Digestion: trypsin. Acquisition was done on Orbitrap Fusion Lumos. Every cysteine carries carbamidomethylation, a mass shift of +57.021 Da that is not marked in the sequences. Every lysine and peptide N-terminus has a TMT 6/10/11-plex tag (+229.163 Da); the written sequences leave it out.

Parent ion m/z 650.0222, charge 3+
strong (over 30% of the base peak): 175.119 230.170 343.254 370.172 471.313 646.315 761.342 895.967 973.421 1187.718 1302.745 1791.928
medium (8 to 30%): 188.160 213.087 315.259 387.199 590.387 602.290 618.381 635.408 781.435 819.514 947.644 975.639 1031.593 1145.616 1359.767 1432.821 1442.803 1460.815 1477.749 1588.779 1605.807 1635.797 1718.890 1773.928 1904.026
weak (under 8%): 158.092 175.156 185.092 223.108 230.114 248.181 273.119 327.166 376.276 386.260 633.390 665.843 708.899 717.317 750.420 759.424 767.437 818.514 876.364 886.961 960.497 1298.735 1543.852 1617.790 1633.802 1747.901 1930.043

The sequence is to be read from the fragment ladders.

A precursor at m/z 650.0222 with charge 3+ means a neutral mass of 1947.045 Da.

y series, reading in from the C-terminus, initial value water plus a proton (19.018):
y1 175.119: +156.101 = R
y3 387.199: +212.080 = a gap (could be D + P, in either order)
y ion 646.315: +259.116 = a gap (could be C(+57.02) + V, or M + Q, in either order)
y ion 761.342: +115.027 = D
y ion 876.364: +115.022 = D
y ion 973.421: +97.057 = P
y ion 1477.749: +504.328 = a gap (could be F + K(+229.16), in either order)
y ion 1605.807: +128.058 = Q
Remaining mass between the last y ion and MH+: 342.25 = L/I with the terminal +229.16

Starting from a proton (1.007), the b series reads from the N-terminus:
b1 343.254: +342.247 = L/I with the terminal +229.16
b2 471.313: +128.059 = Q
b3 618.381: +147.068 = F
b4 975.639: +357.258 = K(+229.16)
b6 1187.718: +212.079 = a gap (could be D + P, in either order)
b7 1302.745: +115.027 = D
b8 1359.767: +57.022 = G
b9 1460.815: +101.048 = T
b ion 1773.928: +313.113 = a gap that this step does not resolve
Remainder from the last b ion to MH+ minus water: 156.11 = R

b 1460.815 plus y 387.199 differs from the neutral mass plus two protons by 101.05 = T

From these steps alone: LQFKPDDGTT<gap 212.080>R. Any L could be I.

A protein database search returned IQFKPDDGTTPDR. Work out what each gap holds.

Gap 212.080 -> PD (212.080)
Whole peptide: calculated 1947.047 Da, measured 1947.045.

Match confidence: almost certain, 99%
Peak labels: 175.119 (y(1)+); 387.199 (y(3)+); 646.315 (y(6)+); 761.342 (y(7)+); 876.364 (y(8)+); 973.421 (y(9)+); 665.843 (y(10)++); 1477.749 (y(11)+); 1605.807 (y(12)+); 343.254 (b(1)+); 471.313 (b(2)+); 618.381 (b(3)+); 975.639 (b(4)+); 1187.718 (b(6)+); 1302.745 (b(7)+); 1359.767 (b(8)+); 1460.815 (b(9)+); 781.435 (b(10)++); 1773.928 (b(12)+); 158.092 (y(1)-NH3+); 273.119 (y(2)-NH3+); 370.172 (y(3)-NH3+); 1588.779 (y(12)-NH3+); 1442.803 (b(9)-H2O+); 1543.852 (b(10)-H2O+); 315.259 (a(1)+); 590.387 (a(3)+); 947.644 (a(4)+); 1432.821 (a(9)+); 185.092 (internal PD-CO); 213.087 (internal PD); 633.390 (internal QFK); 230.170 (tag ion)